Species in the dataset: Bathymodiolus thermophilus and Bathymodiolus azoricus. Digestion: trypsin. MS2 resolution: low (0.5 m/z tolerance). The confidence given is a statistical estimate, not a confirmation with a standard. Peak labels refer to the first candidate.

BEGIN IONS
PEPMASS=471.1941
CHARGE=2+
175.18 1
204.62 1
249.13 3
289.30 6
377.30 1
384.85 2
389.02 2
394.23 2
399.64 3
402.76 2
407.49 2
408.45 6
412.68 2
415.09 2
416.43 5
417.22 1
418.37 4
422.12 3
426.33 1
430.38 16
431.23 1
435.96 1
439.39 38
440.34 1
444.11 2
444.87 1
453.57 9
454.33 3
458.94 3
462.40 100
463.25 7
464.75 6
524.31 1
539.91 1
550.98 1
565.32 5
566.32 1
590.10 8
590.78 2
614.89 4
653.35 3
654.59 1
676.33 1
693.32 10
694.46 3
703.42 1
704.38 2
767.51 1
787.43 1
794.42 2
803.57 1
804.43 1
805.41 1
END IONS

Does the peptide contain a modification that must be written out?
Yes, modified as follows: oxidation on M1 and oxidation on M4.

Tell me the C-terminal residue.
Arginine, symbol R.

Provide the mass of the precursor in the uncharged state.
From (m/z − 1.00728) × 2 we get 940.374 Da.

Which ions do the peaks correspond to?
249.13 -> b2 | 289.30 -> y2 | 418.37 -> y3 | 462.40 -> prec-H2O 2+ | 565.32 -> y4 | 566.32 -> y4 13C | 653.35 -> b5 | 693.32 -> y5 | 694.46 -> y5 13C

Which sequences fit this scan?
M[+15.9949]TQM[+15.9949]ENR (0.99)